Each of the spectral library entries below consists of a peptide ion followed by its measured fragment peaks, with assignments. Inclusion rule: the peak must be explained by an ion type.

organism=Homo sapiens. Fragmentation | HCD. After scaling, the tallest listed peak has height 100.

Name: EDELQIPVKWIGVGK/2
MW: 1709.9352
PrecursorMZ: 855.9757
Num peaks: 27
129.103 21 y1-H2O
169.134 6 int PV-CO
171.115 6 int IG
186.124 6 y2-H2O
197.130 19 int PV
204.135 17 y2
225.125 6 int EL-H2O
227.067 19 b2-H2O
242.153 15 int LQ
243.134 8 int EL
245.078 21 b2
325.225 8 int PVK
356.111 31 b3-H2O
360.226 19 y4
374.120 37 b3
469.194 25 b4-H2O
473.311 8 y5
487.206 7 b4
511.306 9 int PVKW
615.265 18 b5
624.387 9 int PVKWI
659.392 9 y6
681.412 8 int PVKWIG
787.487 10 y7
846.974 7 precursor-H2O 2+
983.611 100 y9
1224.755 6 y11
Estimated probability: 99%

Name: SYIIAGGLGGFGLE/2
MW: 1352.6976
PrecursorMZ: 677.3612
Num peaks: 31
102.056 16 Imm-E
120.082 30 Imm-F
130.051 18 y1-H2O
136.077 26 Imm-Y
143.119 17 int GL-CO
148.062 76 y1
171.114 14 int GL
185.129 7 int IA
199.182 22 int II-CO
223.109 62 a2
227.175 11 int II
228.136 20 int GGL
243.136 7 y2-H2O
251.104 100 b2
261.146 23 y2
262.120 7 int GGF
299.172 9 int IAGG
318.166 9 y3
346.179 6 b3-H2O
364.189 68 b3
465.238 9 y4
477.274 13 b4
548.309 9 b5
561.272 6 y6-H2O
579.280 12 y6
644.343 6 b7-H2O
662.356 10 b7
749.389 7 y8
806.415 11 y9
877.450 15 y10
889.482 6 b10
Estimated probability: 99%

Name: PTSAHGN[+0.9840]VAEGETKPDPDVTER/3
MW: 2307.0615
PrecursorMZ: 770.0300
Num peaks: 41
110.072 14 Imm-H
171.113 6 a2
175.119 10 y1
199.108 6 b2
212.139 5 int TK-H2O
213.088 5 int PD
230.150 23 int TK
268.129 5 b3-H2O
286.140 5 b3
357.177 5 b4
464.723 10 y8 2+
466.242 7 a5
494.237 15 b5
504.279 14 y4
528.769 7 y9 2+
576.254 6 b12 2+
579.294 6 y10 2+
666.287 10 b7
672.327 7 y12 2+
681.819 8 b14-H2O 2+
690.825 10 b14 2+
703.997 9 y20 3+
716.358 72 y6
737.678 11 y21 3+
764.027 13 precursor-H2O 3+
772.369 5 y14 2+
796.864 12 b16 2+
821.903 9 y15 2+
836.388 5 b9
879.414 6 y16 2+
902.905 5 b18 2+
907.926 23 y17 2+
928.438 100 y8
965.435 11 b10
976.455 19 y18 2+
1011.970 5 y19 2+
1055.492 6 y20 2+
1056.526 7 y9
1151.499 19 b12
1234.536 8 b13-H2O
1252.547 13 b13
Estimated probability: 99%